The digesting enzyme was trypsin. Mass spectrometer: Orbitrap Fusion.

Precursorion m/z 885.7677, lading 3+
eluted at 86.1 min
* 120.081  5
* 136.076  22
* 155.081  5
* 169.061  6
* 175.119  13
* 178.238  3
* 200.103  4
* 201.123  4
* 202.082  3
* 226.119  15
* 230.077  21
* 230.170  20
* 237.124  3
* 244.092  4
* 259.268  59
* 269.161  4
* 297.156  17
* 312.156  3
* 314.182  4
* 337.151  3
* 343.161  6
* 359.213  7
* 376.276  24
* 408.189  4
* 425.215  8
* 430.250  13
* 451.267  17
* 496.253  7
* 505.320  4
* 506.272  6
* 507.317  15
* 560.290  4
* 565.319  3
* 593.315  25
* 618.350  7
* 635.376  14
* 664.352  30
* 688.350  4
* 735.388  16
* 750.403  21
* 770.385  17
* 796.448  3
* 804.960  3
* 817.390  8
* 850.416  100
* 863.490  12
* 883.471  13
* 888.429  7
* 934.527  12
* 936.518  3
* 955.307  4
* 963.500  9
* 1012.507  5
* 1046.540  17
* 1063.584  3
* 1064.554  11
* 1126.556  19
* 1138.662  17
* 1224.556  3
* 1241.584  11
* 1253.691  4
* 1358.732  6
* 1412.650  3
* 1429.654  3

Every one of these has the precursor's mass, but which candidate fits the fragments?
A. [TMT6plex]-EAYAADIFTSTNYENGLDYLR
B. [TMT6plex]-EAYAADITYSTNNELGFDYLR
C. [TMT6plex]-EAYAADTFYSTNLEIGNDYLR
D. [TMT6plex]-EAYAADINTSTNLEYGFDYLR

Candidate B, [TMT6plex]-EAYAADITYSTNNELGFDYLR. Matched b and y fragment ions: 9 for A, 14 for B, 8 for C and 10 for D.

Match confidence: 0.99
Assignments: 175.119 -> y1, 451.267 -> y3, 770.385 -> y6, 883.471 -> y7, 1012.507 -> y8, 1126.556 -> y9, 359.213 -> b1, 430.250 -> b2, 593.315 -> b3, 664.352 -> b4, 735.388 -> b5, 850.416 -> b6, 963.500 -> b7, 1064.554 -> b8, 1046.540 -> b8-H2O, 565.319 -> a3, 244.092 -> int. NE, 120.081 -> imm. F, 136.076 -> imm. Y, 230.170 -> tag ion